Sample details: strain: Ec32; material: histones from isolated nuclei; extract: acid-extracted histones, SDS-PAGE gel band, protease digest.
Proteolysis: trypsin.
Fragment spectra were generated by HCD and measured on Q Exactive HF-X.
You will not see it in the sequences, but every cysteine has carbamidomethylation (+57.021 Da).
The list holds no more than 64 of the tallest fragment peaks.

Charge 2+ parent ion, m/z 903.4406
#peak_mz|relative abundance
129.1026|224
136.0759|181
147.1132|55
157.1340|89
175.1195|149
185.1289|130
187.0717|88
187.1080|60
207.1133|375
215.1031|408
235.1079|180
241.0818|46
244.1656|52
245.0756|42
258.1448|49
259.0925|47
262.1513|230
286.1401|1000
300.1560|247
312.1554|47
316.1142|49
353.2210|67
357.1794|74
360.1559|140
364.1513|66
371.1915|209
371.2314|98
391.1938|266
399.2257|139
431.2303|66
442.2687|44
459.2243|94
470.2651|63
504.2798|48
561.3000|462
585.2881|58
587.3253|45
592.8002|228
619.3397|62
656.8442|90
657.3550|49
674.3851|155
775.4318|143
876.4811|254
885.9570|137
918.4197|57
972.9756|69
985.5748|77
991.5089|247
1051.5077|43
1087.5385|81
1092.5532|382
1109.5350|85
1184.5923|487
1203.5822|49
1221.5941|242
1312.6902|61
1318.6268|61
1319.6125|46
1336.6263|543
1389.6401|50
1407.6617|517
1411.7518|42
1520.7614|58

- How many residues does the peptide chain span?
  17 residues in total.

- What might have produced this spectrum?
  VDALADETDTTIGIESR - 0.99

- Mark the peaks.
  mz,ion
157.1340,internal AL-28
175.1195,y1
185.1289,internal AL
187.0717,internal DA
187.1080,a2
215.1031,b2
245.0756,internal DE
258.1448,a3
262.1513,y2
286.1401,b3
300.1560,internal DAL
316.1142,internal ADE
371.1915,internal DALA
371.2314,a4
391.1938,y3
399.2257,b4
442.2687,a5
470.2651,b5
504.2798,y4
561.3000,y5
585.2881,b6
657.3550,y6-17
674.3851,y6
775.4318,y7
876.4811,y8
991.5089,y9
1092.5532,y10
1203.5822,y11-18
1221.5941,y11
1318.6268,y12-18
1336.6263,y12
1389.6401,y13-18
1407.6617,y13

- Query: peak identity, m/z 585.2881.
  The ion b6 gives the peak at m/z 585.2881; it corresponds to the first 6 residues (VDALAD), charge 1+.